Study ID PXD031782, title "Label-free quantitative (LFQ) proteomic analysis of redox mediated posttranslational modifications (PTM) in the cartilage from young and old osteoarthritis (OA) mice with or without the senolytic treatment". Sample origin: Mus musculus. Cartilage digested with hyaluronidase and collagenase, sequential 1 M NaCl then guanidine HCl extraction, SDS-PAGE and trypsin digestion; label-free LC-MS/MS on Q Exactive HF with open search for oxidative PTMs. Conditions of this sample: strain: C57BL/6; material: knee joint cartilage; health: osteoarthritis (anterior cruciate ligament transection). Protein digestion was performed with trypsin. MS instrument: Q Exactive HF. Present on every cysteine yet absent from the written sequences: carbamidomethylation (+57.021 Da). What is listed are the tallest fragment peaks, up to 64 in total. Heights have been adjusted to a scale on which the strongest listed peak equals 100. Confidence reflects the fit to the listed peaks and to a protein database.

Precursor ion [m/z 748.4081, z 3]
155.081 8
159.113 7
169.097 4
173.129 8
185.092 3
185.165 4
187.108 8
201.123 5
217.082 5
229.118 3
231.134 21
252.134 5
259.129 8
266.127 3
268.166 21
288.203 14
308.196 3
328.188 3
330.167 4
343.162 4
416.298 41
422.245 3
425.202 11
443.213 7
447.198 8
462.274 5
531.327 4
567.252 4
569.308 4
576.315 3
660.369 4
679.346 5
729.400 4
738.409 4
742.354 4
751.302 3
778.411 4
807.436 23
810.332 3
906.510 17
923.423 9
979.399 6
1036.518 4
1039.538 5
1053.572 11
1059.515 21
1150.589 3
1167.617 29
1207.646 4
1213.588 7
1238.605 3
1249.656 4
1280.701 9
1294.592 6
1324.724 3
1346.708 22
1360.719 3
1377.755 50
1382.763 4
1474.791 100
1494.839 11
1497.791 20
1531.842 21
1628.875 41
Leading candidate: VSVLDTPGPPINFVFEDIRK [high, 99%]
Molecular formula: C104H163N25O30 | Theoretical neutral mass: 2242.1998 Da | Precursor mass error: +1.2 ppm | Explained intensity: 50% | From protein: Titin (Ttn, A2ASS6) | Residues: 16585-16604 | Protein's organism: Mus musculus | Termini: one end was not made by the enzyme
Matched peaks:
PG internal 155.081
a2 159.113
b2-18 169.097
b2 187.108
LD-28 internal 201.123
DT internal 217.082
LD internal 229.118
PGP internal 252.134
b3-18 268.166
PPI internal 308.196
VLD internal 328.188
LDT internal 330.167
y3 416.298
PGPPI internal 462.274
y4 531.327
PPINF internal 569.308
PGPPIN internal 576.315
y5 660.369
y12-17^2 729.400
y6 807.436
y7 906.510
y8 1053.572
y9-17 1150.589
y9 1167.617
y10 1280.701
y11-17 1360.719
y11 1377.755
y13 1531.842
y14 1628.875